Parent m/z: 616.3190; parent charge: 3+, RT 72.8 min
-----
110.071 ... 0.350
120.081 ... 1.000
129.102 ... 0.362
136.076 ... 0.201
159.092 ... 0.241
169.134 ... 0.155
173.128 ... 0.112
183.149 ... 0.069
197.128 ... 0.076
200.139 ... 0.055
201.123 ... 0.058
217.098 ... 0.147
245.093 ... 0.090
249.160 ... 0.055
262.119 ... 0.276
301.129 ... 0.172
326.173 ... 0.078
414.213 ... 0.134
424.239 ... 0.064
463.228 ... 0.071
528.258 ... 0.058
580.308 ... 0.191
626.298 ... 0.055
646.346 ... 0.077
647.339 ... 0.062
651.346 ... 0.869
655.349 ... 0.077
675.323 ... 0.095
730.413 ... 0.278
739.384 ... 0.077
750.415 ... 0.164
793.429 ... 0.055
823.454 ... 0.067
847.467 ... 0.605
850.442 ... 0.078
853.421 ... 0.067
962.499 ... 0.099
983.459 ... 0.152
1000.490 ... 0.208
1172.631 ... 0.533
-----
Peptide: FNIYHPLDPVAYRLE - very strong, 99%
Modifications: none; Calculated monoisotopic mass: 1845.9414 Da; Cleavages seen: 8 of 14; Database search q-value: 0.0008; Residues the ladder does not order: F1-N2, I3-Y4, P6-L7, Y12-E15
Interpreted peaks: 580.308 is y4, 651.346 is y5, 326.173 is y5(2+), 750.415 is y6, 847.467 is y7, 424.239 is y7(2+), 962.499 is y8, 1172.631 is y10, 655.349 is y11(2+), 793.429 is y13(2+), 262.119 is b2, 675.323 is b5, 1000.490 is b8, 646.346 is y11-H2O(2+), 245.093 is b2-NH3, 983.459 is b8-NH3, 169.134 is int(PV-CO), 197.128 is int(PV), 301.129 is int(YH), 414.213 is int(IYH), 463.228 is int(HPLD), 528.258 is int(NIYH), 110.071 is imm. H, 120.081 is imm. F, 136.076 is imm. Y

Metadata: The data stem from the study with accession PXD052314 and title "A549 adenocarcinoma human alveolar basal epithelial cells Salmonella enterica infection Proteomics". Organisms in this study: Escherichia coli and Homo sapiens. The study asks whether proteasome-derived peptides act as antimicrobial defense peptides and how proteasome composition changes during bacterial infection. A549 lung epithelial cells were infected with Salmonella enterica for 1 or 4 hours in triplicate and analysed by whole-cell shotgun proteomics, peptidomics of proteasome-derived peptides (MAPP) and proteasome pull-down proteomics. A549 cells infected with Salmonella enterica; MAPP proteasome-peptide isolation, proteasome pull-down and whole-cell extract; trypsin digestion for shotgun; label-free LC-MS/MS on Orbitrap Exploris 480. Recorded for this sample: strain: A549; material: cells. The peptides under study were measured in the absence of a protease digestion step. Acquisition: HCD on Orbitrap Exploris 480.